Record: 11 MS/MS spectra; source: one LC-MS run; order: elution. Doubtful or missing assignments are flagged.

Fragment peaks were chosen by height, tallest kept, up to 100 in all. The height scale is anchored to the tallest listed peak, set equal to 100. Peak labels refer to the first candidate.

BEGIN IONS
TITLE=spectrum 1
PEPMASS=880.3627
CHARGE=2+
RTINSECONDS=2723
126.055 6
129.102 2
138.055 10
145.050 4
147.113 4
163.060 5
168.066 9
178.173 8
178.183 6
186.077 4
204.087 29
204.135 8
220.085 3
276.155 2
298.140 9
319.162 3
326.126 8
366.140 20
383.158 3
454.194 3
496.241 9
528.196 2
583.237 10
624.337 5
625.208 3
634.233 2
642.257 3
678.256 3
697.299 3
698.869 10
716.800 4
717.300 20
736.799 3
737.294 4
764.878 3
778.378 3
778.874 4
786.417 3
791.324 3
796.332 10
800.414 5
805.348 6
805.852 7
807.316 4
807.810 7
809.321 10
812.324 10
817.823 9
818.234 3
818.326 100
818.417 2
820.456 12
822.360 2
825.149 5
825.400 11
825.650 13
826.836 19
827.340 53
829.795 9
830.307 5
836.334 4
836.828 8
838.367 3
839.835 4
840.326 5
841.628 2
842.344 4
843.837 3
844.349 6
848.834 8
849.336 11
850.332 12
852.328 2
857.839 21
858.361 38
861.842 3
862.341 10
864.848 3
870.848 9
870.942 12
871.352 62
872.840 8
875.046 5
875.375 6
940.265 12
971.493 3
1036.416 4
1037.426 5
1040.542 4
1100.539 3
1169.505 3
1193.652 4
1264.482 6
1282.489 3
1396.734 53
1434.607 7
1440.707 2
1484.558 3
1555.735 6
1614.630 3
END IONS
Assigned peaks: 147.113 is y1 +K, 276.155 is y2 +E, 496.241 is y4 +GY, 624.337 is y5 +K, 820.456 is y7 +PV, 1040.542 is y9 +GY, 717.300 is y12^2 +PNE(fe), 940.265 is b7, 1264.482 is b10 +PVK, 1484.558 is b12 +GY, 807.316 is b13^2 +E, 129.102 is y1-18, 871.352 is precursor-18^2, 807.810 is b13^2 isotope
Leading candidate: YYPNEGYPVKGYEK with an iron(III) ion in place of three protons (+52.911 Da); the site is not settled
Confidence: toss-up
Not ruled out: -

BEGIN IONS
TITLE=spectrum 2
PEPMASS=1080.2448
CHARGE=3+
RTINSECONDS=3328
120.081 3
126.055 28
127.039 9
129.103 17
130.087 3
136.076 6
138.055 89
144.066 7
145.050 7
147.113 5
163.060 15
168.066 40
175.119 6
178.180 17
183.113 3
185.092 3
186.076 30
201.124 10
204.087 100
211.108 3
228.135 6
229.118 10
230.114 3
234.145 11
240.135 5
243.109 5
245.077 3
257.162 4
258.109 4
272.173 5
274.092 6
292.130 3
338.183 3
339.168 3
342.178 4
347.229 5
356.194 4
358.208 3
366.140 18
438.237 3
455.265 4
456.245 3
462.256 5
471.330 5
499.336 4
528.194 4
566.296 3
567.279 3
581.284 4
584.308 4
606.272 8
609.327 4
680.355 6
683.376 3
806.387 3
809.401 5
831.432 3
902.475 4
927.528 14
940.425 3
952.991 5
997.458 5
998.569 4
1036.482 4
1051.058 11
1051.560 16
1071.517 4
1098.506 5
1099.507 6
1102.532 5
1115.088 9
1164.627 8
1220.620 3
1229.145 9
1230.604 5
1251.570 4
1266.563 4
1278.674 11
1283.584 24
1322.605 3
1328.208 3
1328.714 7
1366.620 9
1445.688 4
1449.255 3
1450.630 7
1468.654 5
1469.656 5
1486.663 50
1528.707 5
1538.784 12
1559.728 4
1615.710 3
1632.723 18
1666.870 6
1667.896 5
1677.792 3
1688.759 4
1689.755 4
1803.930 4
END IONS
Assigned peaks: 175.119 is y1 +R, 272.173 is y2 +P, 499.336 is y4 +VK, 927.528 is y8, 998.569 is y9 +A, 1538.784 is y15, 1666.870 is y16 +K, 1803.930 is y17 +H, 902.475 is y17^2, 952.991 is y18^2 +T, 1051.058 is y20^2 +PV, 1115.088 is y22^2 +GA, 1164.627 is y23^2 +V, 1229.145 is y24^2 +E, 1278.674 is y25^2 +V, 1328.208 is y26^2 +V, 1449.255 is y28^2 +NQ, 229.118 is b2 +EV, 456.245 is b4 +IN, 584.308 is b5 +Q, 683.376 is b6 +V, 455.265 is y8-18^2, 1220.620 is y24-17^2, 211.108 is b2-18, 438.237 is b4-18, 566.296 is b5-18, 567.279 is b5-17, 201.124 is a2, 1051.560 is y20^2 isotope, 1328.714 is y26^2 isotope
Leading candidate: EVINQVVEVGAPVTHKGD(-h2o)ESGLAPTTEVKPR
Confidence: toss-up
Not ruled out: EVINQVVEVGAPVTHKGDES(-h2o)GLAPTTEVKPR - long shot; EVINQVVEVGAPVTHKGDE(-h2o)SGLAPTTEVKPR - long shot
Too few site-determining ions to place the modification firmly.

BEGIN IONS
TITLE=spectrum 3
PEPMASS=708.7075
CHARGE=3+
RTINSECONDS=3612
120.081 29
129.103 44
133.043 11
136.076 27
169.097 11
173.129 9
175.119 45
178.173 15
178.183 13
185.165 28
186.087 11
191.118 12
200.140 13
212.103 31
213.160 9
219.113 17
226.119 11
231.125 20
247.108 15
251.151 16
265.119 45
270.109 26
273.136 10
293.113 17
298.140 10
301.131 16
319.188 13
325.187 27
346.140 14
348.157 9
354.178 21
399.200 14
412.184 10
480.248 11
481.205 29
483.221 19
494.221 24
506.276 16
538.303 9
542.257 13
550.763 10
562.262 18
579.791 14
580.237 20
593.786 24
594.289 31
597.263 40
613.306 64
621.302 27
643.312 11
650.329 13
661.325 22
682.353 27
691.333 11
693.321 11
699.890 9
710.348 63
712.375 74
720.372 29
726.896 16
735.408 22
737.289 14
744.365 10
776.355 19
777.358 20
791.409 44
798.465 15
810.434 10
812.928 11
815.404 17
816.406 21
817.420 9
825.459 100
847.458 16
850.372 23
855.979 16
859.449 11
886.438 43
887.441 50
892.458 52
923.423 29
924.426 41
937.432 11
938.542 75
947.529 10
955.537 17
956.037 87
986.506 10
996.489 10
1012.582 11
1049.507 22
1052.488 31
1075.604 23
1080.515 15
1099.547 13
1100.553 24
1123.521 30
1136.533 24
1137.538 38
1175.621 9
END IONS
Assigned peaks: 175.119 is y1 +R, 613.306 is y6, 712.375 is y7 +V, 825.459 is y8 +L, 938.542 is y9 +L, 1075.604 is y10 +H, 538.303 is y10^2, 812.928 is y15^2, 200.140 is b2 +AK, 1049.507 is b9, 593.786 is b10^2 +H, 650.329 is b11^2 +L, 319.188 is b3-18, 136.076 is imm(Y), 594.289 is b10^2 isotope
Leading candidate: AKHYGYTDLHLLVGND(-h2o)GLR
Confidence: long shot
Not ruled out: -

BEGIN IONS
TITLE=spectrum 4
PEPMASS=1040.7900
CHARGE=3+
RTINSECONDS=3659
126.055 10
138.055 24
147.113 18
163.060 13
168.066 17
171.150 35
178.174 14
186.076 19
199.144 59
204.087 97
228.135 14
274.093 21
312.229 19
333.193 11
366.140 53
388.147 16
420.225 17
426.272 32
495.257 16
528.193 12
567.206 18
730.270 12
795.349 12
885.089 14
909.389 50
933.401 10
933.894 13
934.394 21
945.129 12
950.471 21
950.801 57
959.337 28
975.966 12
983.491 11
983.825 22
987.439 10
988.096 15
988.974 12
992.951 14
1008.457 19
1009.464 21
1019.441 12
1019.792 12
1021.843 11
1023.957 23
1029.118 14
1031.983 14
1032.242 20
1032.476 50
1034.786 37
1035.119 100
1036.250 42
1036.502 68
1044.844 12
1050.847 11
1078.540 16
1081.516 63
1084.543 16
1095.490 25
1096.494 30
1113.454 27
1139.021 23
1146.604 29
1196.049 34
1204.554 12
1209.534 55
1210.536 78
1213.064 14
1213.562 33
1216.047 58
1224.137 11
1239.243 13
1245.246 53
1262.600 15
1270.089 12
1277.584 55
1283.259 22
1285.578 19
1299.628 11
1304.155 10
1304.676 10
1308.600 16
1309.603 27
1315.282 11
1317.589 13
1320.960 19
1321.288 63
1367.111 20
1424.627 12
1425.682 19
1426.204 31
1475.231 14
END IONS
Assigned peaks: none made
Leading candidate: no reliable match

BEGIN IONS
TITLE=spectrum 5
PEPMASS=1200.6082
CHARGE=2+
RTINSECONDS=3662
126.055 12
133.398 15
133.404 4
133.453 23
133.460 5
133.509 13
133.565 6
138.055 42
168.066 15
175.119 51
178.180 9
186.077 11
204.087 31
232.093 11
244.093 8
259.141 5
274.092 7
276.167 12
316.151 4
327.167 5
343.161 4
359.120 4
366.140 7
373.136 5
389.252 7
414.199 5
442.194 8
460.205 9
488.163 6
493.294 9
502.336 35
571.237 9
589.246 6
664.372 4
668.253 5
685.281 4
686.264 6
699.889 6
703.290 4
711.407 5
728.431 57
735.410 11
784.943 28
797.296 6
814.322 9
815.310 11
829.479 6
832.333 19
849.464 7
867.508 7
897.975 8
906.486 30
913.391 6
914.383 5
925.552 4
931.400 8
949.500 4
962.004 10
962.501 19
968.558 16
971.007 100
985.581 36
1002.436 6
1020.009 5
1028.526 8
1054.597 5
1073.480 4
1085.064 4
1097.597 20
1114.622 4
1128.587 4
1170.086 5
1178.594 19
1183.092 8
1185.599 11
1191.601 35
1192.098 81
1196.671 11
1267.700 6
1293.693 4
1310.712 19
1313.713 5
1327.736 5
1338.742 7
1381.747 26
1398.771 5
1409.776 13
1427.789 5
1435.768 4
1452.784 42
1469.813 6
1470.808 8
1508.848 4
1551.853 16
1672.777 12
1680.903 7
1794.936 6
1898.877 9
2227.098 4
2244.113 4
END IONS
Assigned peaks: 175.119 is y1 +R, 276.167 is y2 +T, 389.252 is y3 +I, 502.336 is y4 +L, 728.431 is y6 +PE, 985.581 is y8 +TR, 1114.622 is y9 +E, 1327.736 is y11 +NV, 664.372 is y11^2, 1398.771 is y12 +A, 699.889 is y12^2, 1469.813 is y13 +A, 735.410 is y13^2, 784.943 is y14^2 +V, 849.464 is y15^2 +E, 906.486 is y16^2 +N, 971.007 is y17^2 +E, 1028.526 is y18^2 +D, 1085.064 is y19^2 +L, 1128.587 is y20^2 +S, 232.093 is b3 +SGS, 460.205 is b5 +LD, 589.246 is b6 +E, 703.290 is b7 +N, 832.333 is b8 +E, 931.400 is b9 +V, 1002.436 is b10 +A, 1073.480 is b11 +A, 1672.777 is b16, 1898.877 is b18 +PE, 259.141 is y2-17, 711.407 is y6-17, 867.508 is y7-17, 968.558 is y8-17, 1097.597 is y9-17, 1196.671 is y10-17, 1310.712 is y11-17, 1381.747 is y12-17, 1452.784 is y13-17, 1551.853 is y14-17, 1680.903 is y15-17, 1794.936 is y16-17, 897.975 is y16-17^2, 962.004 is y17-18^2, 962.501 is y17-17^2, 1020.009 is y18-17^2, 327.167 is b4-18, 442.194 is b5-18, 571.237 is b6-18, 685.281 is b7-18, 686.264 is b7-17, 814.322 is b8-18, 815.310 is b8-17, 913.391 is b9-18, 914.383 is b9-17, 1191.601 is precursor-18^2, 1192.098 is precursor-17^2, 244.093 is internal EN, 316.151 is internal SLD, 343.161 is internal NEV, 359.120 is internal DEN, 373.136 is internal ENE, 414.199 is internal NEVA, 488.163 is internal DENE, 1470.808 is y13 isotope
Leading candidate: SGSLDENEVAANVETRPELITR
Confidence: near certain
Not ruled out: -
Error: +3.7 ppm
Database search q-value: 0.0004

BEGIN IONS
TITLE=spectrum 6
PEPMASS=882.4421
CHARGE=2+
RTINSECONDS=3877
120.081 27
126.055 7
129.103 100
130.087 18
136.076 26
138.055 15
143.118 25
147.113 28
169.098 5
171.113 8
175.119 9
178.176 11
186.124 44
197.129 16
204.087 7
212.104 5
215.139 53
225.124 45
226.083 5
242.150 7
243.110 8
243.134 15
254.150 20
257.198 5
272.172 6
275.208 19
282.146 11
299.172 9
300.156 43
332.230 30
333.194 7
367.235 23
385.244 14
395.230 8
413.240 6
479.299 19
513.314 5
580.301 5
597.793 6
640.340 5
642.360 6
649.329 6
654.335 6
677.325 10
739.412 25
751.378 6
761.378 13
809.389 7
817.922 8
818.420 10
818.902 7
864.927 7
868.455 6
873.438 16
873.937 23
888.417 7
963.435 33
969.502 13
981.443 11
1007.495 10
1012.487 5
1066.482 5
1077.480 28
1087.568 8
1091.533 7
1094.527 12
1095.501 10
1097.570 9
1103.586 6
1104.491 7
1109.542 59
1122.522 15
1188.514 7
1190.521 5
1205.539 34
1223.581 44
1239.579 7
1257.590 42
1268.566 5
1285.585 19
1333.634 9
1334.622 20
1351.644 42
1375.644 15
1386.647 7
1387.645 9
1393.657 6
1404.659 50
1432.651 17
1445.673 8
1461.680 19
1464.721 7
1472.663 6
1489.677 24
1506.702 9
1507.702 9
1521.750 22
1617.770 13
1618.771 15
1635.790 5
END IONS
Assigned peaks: none made
Leading candidate: no confident match

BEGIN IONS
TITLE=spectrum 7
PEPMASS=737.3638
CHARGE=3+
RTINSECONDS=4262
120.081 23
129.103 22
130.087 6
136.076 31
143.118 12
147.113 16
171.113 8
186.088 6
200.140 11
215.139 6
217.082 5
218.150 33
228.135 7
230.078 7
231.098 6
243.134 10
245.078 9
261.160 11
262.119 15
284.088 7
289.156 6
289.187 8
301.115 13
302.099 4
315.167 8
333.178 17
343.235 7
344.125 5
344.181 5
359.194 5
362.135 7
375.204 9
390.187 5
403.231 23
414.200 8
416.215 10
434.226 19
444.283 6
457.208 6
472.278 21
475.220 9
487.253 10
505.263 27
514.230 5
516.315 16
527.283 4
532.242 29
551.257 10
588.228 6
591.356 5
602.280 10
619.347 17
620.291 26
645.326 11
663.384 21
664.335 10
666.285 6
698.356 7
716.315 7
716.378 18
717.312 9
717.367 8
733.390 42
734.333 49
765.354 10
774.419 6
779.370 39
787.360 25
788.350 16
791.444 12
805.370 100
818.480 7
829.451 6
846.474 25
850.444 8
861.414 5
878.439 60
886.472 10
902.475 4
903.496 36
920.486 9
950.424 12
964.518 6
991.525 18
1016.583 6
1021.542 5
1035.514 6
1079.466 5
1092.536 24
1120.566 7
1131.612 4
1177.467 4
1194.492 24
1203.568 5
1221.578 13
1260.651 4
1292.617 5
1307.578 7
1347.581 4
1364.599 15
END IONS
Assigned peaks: none made
Leading candidate: not identified

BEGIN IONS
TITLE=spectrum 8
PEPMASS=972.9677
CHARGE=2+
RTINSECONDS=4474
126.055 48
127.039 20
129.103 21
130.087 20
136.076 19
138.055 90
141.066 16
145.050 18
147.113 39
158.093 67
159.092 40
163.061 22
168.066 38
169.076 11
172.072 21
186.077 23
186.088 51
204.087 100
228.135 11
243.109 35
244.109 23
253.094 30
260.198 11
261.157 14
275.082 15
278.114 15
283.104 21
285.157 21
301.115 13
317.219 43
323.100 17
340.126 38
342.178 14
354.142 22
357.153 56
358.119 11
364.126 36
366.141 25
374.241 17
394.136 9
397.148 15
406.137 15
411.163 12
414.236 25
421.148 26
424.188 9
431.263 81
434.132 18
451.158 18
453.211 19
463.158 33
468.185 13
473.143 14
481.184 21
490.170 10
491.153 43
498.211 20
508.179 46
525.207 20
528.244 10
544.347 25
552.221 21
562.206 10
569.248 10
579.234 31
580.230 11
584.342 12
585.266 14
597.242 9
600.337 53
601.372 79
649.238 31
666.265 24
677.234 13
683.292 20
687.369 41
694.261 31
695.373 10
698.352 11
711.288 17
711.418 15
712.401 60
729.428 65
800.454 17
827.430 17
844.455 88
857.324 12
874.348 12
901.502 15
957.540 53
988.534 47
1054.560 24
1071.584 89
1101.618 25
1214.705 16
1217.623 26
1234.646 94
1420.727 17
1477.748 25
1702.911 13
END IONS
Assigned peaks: 147.113 is y1 +K, 260.198 is y2 +I, 317.219 is y3 +G, 431.263 is y4 +N, 544.347 is y5 +L, 601.372 is y6 +G, 729.428 is y7 +Q, 844.455 is y8 +D, 957.540 is y9 +L, 1071.584 is y10 +N, 1234.646 is y11 +Y, 1420.727 is y12 +W, 1477.748 is y13 +G, 186.088 is b2 +NA, 283.104 is b3 +D(-h2o), 340.126 is b4 +G, 468.185 is b5 +Q, 525.207 is b6 +G, 711.288 is b7 +W, 874.348 is b8 +Y, 129.103 is y1-18, 130.087 is y1-17, 414.236 is y4-17, 584.342 is y6-17, 712.401 is y7-17, 827.430 is y8-17, 1054.560 is y10-17, 1217.623 is y11-17, 323.100 is b4-17, 451.158 is b5-17, 508.179 is b6-17, 694.261 is b7-17, 857.324 is b8-17, 158.093 is a2, 683.292 is a7, 172.072 is internal NG, 228.135 is internal NL, 243.109 is internal GQG, 244.109 is internal GW, 278.114 is internal YN, 285.157 is internal GLN, 301.115 is internal DQG, 342.178 is internal GLNG, 354.142 is internal AD(-h2o)GQ, 136.076 is imm(Y), 159.092 is imm(W)
Leading candidate: NAD(-h2o)GQGWYNLDQGLNGIK
Confidence: likely
Not ruled out: -

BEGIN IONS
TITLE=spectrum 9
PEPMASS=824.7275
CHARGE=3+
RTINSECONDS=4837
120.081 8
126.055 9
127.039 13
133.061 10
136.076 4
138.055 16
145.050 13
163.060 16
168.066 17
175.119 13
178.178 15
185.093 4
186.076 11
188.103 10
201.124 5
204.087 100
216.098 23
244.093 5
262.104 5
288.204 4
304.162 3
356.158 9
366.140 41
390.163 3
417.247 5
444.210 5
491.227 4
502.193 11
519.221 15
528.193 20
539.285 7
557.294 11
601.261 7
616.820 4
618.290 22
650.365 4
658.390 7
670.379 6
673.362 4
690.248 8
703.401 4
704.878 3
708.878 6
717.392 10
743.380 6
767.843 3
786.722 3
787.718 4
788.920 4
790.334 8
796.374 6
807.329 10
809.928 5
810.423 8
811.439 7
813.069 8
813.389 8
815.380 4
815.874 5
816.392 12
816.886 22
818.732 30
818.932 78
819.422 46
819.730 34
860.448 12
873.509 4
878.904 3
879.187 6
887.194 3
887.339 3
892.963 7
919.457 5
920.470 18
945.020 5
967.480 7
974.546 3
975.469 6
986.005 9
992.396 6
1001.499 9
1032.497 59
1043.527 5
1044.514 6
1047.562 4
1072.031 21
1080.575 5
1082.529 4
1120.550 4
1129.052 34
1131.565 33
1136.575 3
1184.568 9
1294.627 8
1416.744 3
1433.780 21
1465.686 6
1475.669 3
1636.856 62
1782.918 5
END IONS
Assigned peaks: 919.457 is y9, 1047.562 is y10 +K, 616.820 is y12^2 +GQ, 673.362 is y13^2 +L, 811.439 is y15^2 +YI, 892.963 is y16^2 +Y, 986.005 is y17^2 +W, 1043.527 is y18^2 +D, 1072.031 is y19^2 +G, 1129.052 is y20^2 +N, 786.722 is y21^3 +T, 216.098 is b2 +NT, 502.193 is b5 +NGD, 1120.550 is y20-17^2, 816.886 is b14-18^2, 188.103 is a2, 818.732 is precursor-18^3, 120.081 is imm(F), 136.076 is imm(Y)
Leading candidate: NTNGDWYYILGQKPEDGGGFLK
Confidence: very likely
Not ruled out: -
Error: -6.1 ppm
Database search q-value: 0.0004

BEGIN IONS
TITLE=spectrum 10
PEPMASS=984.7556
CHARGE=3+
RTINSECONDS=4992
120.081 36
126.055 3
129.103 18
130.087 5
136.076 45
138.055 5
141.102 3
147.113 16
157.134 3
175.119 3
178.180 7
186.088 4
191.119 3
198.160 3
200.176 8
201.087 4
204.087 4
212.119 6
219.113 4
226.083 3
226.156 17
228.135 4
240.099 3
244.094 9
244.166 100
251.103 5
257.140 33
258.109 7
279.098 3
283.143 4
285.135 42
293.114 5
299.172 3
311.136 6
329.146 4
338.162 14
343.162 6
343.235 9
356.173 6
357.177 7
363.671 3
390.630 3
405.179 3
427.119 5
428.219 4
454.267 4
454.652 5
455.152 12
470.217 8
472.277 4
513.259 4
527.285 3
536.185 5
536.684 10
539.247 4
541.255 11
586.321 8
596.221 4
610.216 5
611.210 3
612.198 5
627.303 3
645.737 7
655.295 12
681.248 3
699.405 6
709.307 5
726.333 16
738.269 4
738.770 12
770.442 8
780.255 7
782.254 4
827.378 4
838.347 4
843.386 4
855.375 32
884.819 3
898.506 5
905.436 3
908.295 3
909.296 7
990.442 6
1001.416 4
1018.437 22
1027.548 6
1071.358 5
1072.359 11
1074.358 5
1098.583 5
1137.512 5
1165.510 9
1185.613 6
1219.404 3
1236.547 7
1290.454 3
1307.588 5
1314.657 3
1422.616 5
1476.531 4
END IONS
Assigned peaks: 147.113 is y1 +K, 244.166 is y2 +P, 343.235 is y3 +V, 472.277 is y4 +E, 586.321 is y5 +N, 699.405 is y6 +L, 770.442 is y7 +A, 898.506 is y8 +Q, 1027.548 is y9 +E, 1098.583 is y10 +A, 1185.613 is y11 +S, 1314.657 is y12 +E, 285.135 is b2 +HF, 356.173 is b3 +A, 470.217 is b4 +N, 541.255 is b5 +A, 655.295 is b6 +N, 726.333 is b7 +A, 363.671 is b7^2, 908.295 is b8 +E(fe), 454.652 is b8^2, 1071.358 is b9 +Y, 536.185 is b9^2, 738.269 is b13^2, 129.103 is y1-18, 130.087 is y1-17, 226.156 is y2-18, 454.267 is y4-18, 338.162 is b3-18, 709.307 is b7-17, 257.140 is a2, 513.259 is a5, 627.303 is a6, 186.088 is internal AN, 191.119 is internal FA-28, 201.087 is internal AE, 219.113 is internal FA, 226.083 is internal NE-18, 228.135 is internal LN, 240.099 is internal EQ-18, 244.094 is internal NE, 251.103 is internal DY-28, 258.109 is internal EQ, 279.098 is internal DY, 293.114 is internal YE, 299.172 is internal ALN, 311.136 is internal AEQ-18, 329.146 is internal AEQ, 343.162 is internal NEV, 357.177 is internal LNE, 405.179 is internal FAAD, 120.081 is imm(F), 136.076 is imm(Y)
Leading candidate: HFANANAEYFAADYESAEQALNEVPK and an iron(III) ion in place of three protons (+52.911 Da), position not fixed by the fragments
Confidence: very likely
Not ruled out: -

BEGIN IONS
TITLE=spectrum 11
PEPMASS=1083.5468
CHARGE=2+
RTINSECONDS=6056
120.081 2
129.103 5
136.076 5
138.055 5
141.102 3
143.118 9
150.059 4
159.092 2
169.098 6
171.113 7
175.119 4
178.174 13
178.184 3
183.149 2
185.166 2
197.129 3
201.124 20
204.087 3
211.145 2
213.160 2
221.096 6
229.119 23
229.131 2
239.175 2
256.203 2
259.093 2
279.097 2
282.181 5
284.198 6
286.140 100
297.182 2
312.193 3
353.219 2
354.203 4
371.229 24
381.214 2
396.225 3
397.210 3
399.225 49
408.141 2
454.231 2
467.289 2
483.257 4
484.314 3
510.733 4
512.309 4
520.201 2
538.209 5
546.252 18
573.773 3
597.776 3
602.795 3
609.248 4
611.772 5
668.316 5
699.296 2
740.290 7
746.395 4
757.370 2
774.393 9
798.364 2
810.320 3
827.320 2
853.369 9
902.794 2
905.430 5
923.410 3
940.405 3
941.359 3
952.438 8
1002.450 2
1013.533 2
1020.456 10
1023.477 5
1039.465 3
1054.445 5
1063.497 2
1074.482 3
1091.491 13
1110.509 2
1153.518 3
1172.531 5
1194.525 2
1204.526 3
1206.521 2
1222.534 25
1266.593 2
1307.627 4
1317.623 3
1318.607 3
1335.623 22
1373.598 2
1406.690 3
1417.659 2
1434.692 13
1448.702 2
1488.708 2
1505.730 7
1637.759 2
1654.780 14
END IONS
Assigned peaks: 150.059 is y1 +M, 221.096 is y2 +A, 1172.531 is y11, 1373.598 is y13 +NS, 1654.780 is y16 +PAI, 229.119 is b2 +DI, 286.140 is b3 +G, 399.225 is b4 +L, 512.309 is b5 +I, 1637.759 is y16-17, 381.214 is b4-18, 201.124 is a2, 371.229 is a4, 484.314 is a5, 282.181 is internal IPA, 284.198 is internal IGL, 396.225 is internal PAIN, 483.257 is internal PAINS, 538.209 is internal PGHMD, 609.248 is internal PGHMDA
Leading candidate: DIGLIPAINSPGHMDAMLVAM
Confidence: very likely
Not ruled out: -
Error: +5.0 ppm
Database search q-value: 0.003

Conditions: Protease used: trypsin. Fragmentation: HCD; instrument: Orbitrap Fusion Lumos.